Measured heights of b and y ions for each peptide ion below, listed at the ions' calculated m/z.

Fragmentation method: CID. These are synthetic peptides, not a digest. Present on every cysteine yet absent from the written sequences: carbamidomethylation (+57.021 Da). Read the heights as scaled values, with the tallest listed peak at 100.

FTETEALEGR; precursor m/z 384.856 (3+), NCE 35
175.1190 : 17 "y1"
181.0951 : 4 "y3 2+"
232.1404 : 27 "y2"
237.6372 : 42 "y4 2+"
249.1234 : 1 "b2"
273.1557 : 17 "y5 2+"
361.1830 : 100 "y3"
378.1660 : 1 "b3"
388.2009 : 17 "y7 2+"
474.2671 : 20 "y4"
479.2137 : 1 "b4"
503.2460 : 2 "y9 2+"
545.3042 : 12 "y5"
608.2562 : 1 "b5"
674.3468 : 1 "y6"
679.2933 : 3 "b6"
775.3945 : 2 "y7"
792.3774 : 1 "b7"

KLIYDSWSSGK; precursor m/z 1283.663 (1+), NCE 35
355.2704 : 1 "b3"
378.1983 : 3 "y4"
518.3337 : 5 "b4"
564.2776 : 10 "y5"
633.3607 : 32 "b5"
651.3097 : 82 "y6"
720.3926 : 13 "b6"
766.3366 : 25 "y7"
906.4720 : 63 "b7"
929.4000 : 52 "y8"
993.5040 : 46 "b8"
1042.4840 : 38 "y9"
1080.5360 : 48 "b9"
1137.5575 : 45 "b10"
1155.5681 : 100 "y10"

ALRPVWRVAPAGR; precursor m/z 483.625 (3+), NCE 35
152.0924 : 1 "y3 2+"
171.1184 : 1 "b3 2+"
175.1190 : 6 "y1"
185.1284 : 4 "b2"
200.6188 : 5 "y4 2+"
219.6448 : 1 "b4 2+"
232.1404 : 1 "y2"
236.1373 : 2 "y5 2+"
269.1790 : 1 "b5 2+"
303.1775 : 3 "y3"
341.2296 : 20 "b3"
362.2187 : 3 "b6 2+"
363.7221 : 4 "y7 2+"
400.2303 : 47 "y4"
438.2823 : 2 "b4"
440.2692 : 40 "b7 2+"
456.7617 : 7 "y8 2+"
471.2674 : 26 "y5"
489.8034 : 3 "b8 2+"
506.2960 : 4 "y9 2+"
525.3220 : 23 "b9 2+"
537.3508 : 18 "b5"
554.8223 : 100 "y10 2+"
570.3358 : 37 "y6"
609.3669 : 28 "b11 2+"
632.8729 : 2 "y11 2+"
637.8777 : 57 "b12 2+"
689.4149 : 1 "y12 2+"
723.4301 : 8 "b6"
726.4370 : 1 "y7"
879.5312 : 1 "b7"
912.5162 : 1 "y8"
978.5996 : 1 "b8"
1011.5847 : 1 "y9"
1049.6367 : 1 "b9"
1108.6375 : 1 "y10"